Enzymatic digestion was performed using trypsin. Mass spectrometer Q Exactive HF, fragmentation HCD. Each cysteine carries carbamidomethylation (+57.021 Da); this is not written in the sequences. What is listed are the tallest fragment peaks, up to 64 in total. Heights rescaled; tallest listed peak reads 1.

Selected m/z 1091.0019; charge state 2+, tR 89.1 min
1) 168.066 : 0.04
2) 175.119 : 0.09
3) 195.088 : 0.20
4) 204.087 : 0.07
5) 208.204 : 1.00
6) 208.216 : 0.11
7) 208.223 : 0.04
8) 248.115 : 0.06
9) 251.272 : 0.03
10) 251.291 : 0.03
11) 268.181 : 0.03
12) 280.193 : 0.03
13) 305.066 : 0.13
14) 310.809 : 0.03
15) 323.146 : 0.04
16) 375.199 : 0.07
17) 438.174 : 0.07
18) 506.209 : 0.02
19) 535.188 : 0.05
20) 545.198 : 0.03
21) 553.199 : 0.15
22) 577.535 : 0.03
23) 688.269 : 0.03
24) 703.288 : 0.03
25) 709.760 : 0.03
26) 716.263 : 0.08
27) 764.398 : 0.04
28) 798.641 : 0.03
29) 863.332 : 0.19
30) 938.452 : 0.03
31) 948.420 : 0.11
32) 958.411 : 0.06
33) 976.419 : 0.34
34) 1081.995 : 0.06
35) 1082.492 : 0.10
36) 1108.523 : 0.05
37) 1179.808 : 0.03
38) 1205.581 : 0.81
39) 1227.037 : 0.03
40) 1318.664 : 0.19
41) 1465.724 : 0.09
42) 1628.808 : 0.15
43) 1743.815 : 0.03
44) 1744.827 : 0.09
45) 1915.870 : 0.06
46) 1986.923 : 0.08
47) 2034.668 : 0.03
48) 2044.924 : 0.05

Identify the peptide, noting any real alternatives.
HGAGDDYFIPSQEFLEAER (confidence 99%)

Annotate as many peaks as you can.
| m/z | ion |
|---|---|
| 175.119 | y1 |
| 195.088 | b2 |
| 248.115 | b3-H2O |
| 323.146 | b4 |
| 375.199 | y3 |
| 438.174 | b5 |
| 535.188 | b6-H2O |
| 553.199 | b6 |
| 688.269 | a7 |
| 716.263 | b7 |
| 764.398 | y6 |
| 863.332 | b8 |
| 948.420 | a9 |
| 958.411 | b9-H2O |
| 976.419 | b9 |
| 1081.995 | p-H2O++ |
| 1082.492 | p-NH3++ |
| 1108.523 | y9 |
| 1205.581 | y10 |
| 1318.664 | y11 |
| 1465.724 | y12 |
| 1628.808 | y13 |
| 1743.815 | y14 |
| 1915.870 | y16 |
| 1986.923 | y17 |

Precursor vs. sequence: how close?
Theoretical m/z 1090.9978; mass error +3.8 ppm.